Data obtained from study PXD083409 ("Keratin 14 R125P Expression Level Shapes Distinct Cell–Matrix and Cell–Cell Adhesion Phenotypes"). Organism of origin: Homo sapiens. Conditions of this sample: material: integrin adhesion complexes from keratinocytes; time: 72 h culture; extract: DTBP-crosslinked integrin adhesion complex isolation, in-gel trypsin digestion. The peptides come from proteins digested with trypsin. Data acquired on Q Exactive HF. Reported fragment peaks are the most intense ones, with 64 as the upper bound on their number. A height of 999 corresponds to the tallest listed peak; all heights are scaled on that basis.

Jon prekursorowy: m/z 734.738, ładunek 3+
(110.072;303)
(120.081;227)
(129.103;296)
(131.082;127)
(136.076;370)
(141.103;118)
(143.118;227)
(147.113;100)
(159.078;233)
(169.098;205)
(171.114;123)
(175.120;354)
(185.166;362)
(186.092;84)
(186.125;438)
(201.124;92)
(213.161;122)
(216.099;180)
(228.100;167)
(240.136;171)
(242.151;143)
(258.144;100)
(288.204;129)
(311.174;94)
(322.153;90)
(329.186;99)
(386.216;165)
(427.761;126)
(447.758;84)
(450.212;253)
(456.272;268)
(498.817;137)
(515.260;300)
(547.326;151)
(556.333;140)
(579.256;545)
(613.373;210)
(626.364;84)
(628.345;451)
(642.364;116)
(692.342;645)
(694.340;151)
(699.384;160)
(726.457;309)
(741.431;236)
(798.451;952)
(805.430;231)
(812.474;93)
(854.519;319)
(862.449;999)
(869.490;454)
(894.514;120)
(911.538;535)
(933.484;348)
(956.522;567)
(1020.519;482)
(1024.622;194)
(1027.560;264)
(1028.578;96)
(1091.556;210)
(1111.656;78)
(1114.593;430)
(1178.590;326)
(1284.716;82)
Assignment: LVK[Carbamidomethyl]SQLQGLSASAGLLEQM[Oxidation]R (70%)
Measured neutral mass: 2201.192 Da
Fragment ions: 131.082: SA-CO internal, 143.118: GL-CO internal, 159.078: SA internal, 171.114: GL internal, 175.120: y1, 185.166: a2, 201.124: LS internal, 213.161: b2, 216.099: SQ internal, 240.136: GLS-H2O internal, 242.151: QL internal, 258.144: GLS internal, 311.174: SQL-H2O internal, 322.153: y2, 329.186: SQL internal, 386.216: y3-CH4SO, 427.761: b7++, 447.758: b8-NH3++, 450.212: y3, 456.272: b8++, 515.260: y4-CH4SO, 547.326: b10-H2O++, 556.333: b10++, 579.256: y4, 613.373: b5, 626.364: b12-H2O++, 628.345: y5-CH4SO, 692.342: y5, 699.384: b14++, 726.457: b6, 741.431: y6-CH4SO, 798.451: y7-CH4SO, 805.430: y6, 812.474: b16++, 854.519: b7, 862.449: y7, 869.490: y8-CH4SO, 894.514: b8-NH3, 911.538: b8, 933.484: y8, 956.522: y9-CH4SO, 1020.519: y9, 1024.622: b9, 1027.560: y10-CH4SO, 1091.556: y10, 1111.656: b10, 1114.593: y11-CH4SO, 1178.590: y11